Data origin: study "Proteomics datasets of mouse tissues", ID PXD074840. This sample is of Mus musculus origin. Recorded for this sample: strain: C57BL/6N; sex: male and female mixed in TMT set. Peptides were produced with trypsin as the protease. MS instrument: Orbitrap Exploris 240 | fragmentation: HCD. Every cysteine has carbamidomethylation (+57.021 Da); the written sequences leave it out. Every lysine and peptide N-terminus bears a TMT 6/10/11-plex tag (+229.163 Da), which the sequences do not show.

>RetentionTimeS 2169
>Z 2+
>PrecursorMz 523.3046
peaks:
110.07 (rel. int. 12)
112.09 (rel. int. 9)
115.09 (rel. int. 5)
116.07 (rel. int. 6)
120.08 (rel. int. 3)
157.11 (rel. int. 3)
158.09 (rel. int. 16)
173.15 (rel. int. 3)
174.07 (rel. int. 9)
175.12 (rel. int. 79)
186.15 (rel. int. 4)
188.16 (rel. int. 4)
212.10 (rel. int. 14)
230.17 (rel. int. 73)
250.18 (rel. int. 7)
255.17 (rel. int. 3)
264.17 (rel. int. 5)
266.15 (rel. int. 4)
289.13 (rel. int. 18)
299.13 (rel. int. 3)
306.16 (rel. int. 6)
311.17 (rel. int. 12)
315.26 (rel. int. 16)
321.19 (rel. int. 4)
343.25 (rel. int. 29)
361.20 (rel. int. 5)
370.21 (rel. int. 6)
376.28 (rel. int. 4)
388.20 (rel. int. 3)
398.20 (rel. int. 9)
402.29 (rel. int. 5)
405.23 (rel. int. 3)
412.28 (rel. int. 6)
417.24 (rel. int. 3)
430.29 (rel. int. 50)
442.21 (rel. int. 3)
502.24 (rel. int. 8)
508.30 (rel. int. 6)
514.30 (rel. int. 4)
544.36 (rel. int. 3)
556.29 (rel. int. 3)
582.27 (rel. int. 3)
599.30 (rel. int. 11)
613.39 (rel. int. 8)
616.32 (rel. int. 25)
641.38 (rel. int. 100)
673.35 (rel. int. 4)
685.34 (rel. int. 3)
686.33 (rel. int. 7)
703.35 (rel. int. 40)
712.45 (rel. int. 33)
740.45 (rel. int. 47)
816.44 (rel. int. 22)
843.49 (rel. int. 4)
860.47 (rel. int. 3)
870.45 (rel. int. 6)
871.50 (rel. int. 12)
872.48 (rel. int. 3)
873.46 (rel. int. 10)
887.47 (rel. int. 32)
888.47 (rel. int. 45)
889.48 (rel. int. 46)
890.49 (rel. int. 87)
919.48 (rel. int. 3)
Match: LSPNVMR (firm, 99%)
PTMs: only the fixed ones; Elemental formula: C42[13C]4H81N12[15N]O12S; Theoretical neutral mass: 1044.5953 Da; Mass error: -0.6 ppm; Matched intensity: 65%; Backbone bonds with an ion: 5 of 6; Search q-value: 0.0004; Source protein: Enoyl-CoA delta isomerase 3, peroxisomal (Eci3, Q78JN3); Protein's organism: Mus musculus; Measured neutral mass: 1044.595 Da
Identified fragments: 112.09 R-NH3 immonium | 157.11 y1-H2O | 158.09 y1-NH3 | 175.12 y1 | 212.10 internal PN | 230.17 whole tag | 289.13 y2-NH3 | 299.13 internal SPN | 306.16 y2 | 311.17 internal PNV | 315.26 a1 | 343.25 b1 | 388.20 y3-NH3 | 398.20 internal SPNV | 402.29 a2 | 405.23 y3 | 412.28 b2-H2O | 430.29 b2 | 442.21 internal PNVM | 502.24 y4-NH3 | 514.30 prec-H2O++ | 599.30 y5-NH3 | 613.39 a4 | 616.32 y5 | 641.38 b4 | 685.34 y6-H2O | 686.33 y6-NH3 | 703.35 y6 | 712.45 a5 | 740.45 b5 | 843.49 a6 | 871.50 b6